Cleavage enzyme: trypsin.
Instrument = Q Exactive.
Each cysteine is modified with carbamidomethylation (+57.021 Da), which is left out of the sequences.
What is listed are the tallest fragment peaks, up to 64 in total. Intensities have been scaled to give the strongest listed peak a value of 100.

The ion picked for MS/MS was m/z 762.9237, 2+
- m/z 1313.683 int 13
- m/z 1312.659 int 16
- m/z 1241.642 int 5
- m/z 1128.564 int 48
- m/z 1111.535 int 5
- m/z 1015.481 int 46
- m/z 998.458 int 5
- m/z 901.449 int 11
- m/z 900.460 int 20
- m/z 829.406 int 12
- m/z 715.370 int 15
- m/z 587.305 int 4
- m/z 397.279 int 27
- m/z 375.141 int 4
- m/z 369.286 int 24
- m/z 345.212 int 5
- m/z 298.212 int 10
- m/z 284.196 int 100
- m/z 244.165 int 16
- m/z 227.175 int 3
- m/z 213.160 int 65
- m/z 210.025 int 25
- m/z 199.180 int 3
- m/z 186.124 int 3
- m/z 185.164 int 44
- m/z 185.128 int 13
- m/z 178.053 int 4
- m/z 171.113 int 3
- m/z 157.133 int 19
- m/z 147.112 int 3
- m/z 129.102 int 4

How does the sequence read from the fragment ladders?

The neutral mass is 1523.833 Da for the 2+ precursor at m/z 762.9237.

The y ions, taken from the C-terminus, build up from water plus a proton (19.018):
y1 147.112: +128.094 = K
y2 244.165: +97.053 = P
y3 345.212: +101.047 = T
y 715.370: +370.158 = unidentified residues
y 829.406: +114.036 = N
y 900.460: +71.054 = A
y 1015.481: +115.021 = D
y 1128.564: +113.083 = L/I
y 1241.642: +113.078 = L/I
The last y ion falls 283.20 short of MH+, which corresponds to unidentified residues

Here is the b series, read from the N-terminus and starting from a proton (1.007):
b2 213.160: +212.153 = a gap that may be L/I + V (this step gives no order)
b3 284.196: +71.036 = A
b4 397.279: +113.083 = L/I

From these steps alone: [212.153]ALLDAN[370.158]TPK. L is written for L/I.

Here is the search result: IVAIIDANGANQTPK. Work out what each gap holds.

- IV: calculated 212.152, observed 212.153
- GANQ: calculated 370.160, observed 370.158
Total: 1523.831 Da calculated, 1523.833 Da from the precursor.

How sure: secure
Marked peaks: b3 284.196, b2 213.160, y11 1128.564, y10 1015.481, a2 185.164, b4 397.279, a4 369.286, y9 900.460, int. AI-CO 157.133, y2 244.165, y7 715.370, int. AI 185.128, y8 829.406, int. AII 298.212, y3 345.212, y12 1241.642, y11-NH3 1111.535, y10-NH3 998.458, y1-H2O 129.102, int. VA 171.113, int. II-CO 199.180, y1 147.112, int. II 227.175